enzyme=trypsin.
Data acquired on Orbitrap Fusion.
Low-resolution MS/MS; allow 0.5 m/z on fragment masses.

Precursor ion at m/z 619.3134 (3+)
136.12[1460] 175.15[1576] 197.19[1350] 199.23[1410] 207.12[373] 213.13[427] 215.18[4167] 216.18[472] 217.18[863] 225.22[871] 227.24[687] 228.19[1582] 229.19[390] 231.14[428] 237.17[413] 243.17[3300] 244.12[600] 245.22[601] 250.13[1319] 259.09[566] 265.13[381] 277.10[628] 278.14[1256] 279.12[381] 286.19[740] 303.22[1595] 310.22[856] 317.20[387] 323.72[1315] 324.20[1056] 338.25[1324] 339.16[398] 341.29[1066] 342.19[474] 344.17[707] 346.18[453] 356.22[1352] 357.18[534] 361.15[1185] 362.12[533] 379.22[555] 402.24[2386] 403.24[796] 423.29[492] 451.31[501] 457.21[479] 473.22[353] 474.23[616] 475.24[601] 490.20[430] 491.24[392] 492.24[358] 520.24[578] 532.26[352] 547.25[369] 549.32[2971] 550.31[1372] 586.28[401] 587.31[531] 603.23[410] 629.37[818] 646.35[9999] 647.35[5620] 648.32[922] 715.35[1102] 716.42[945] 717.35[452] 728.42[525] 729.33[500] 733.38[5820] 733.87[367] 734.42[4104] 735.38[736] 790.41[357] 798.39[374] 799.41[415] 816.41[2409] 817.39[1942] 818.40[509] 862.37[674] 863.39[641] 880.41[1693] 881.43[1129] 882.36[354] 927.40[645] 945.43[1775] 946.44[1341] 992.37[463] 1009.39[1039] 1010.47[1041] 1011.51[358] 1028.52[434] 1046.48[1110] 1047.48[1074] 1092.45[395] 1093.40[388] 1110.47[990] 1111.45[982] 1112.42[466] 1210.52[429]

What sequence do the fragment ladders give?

Precursor (3+) at m/z 619.3134: neutral mass 1854.918 Da.

y fragments, read from the C-terminus, starting with one water and one proton (19.018):
y1 175.15: +156.13 = R
y2 303.22: +128.07 = K/Q
y3 402.24: +99.02 = V
y4 549.32: +147.08 = F
y5 646.35: +97.03 = P
y6 733.38: +87.03 = S
y7 880.41: +147.03 = maybe F, or M(+15.99)
y8 1009.39: +128.98 = E
y9 1110.47: +101.08 = T
Final y -> MH+: 745.46 = an open gap

b ladder, read from the N-terminal end, beginning with a proton (1.007):
b2 243.17: +242.16 = a mass that would fit E + L/I, or K/Q + N
b3 356.22: +113.05 = L/I
b 1210.52: +854.30 = an open gap

Given the precursor mass, the b ion at 356.22 and the y ion at 1110.47 break bonds that are 390.24 apart: an open gap

These singly charged ions give only part of the sequence: <242.16>L<390.24>TE<147.03>SPFV(K/Q)R. Read L as L or I.

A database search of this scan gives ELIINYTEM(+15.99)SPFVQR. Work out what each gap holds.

242.16 = EL (calculated 242.127)
390.24 = INY (calculated 390.190)
147.03 = M(+15.99) (calculated 147.035)
Peptide mass: 1854.919 Da (calculated).

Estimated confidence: near certain, 99%
Peak labels: [(136.12, "imm(Y)"), (175.15, "y1+"), (215.18, "a2+"), (225.22, "b2-H2O+"), (243.17, "b2+"), (286.19, "y2-NH3+"), (303.22, "y2+"), (323.72, "y5++"), (338.25, "b3-H2O+"), (356.22, "b3+"), (402.24, "y3+"), (403.24, "y3+ 13C"), (451.31, "b4-H2O+"), (532.26, "y4-NH3+"), (549.32, "y4+"), (550.31, "y4+ 13C"), (629.37, "y5-NH3+"), (646.35, "y5+"), (647.35, "y5+ 13C"), (715.35, "y6-H2O+"), (733.38, "y6+"), (880.41, "y7+"), (881.43, "y7+ 13C"), (1009.39, "y8+"), (1110.47, "y9+"), (1210.52, "b10+")]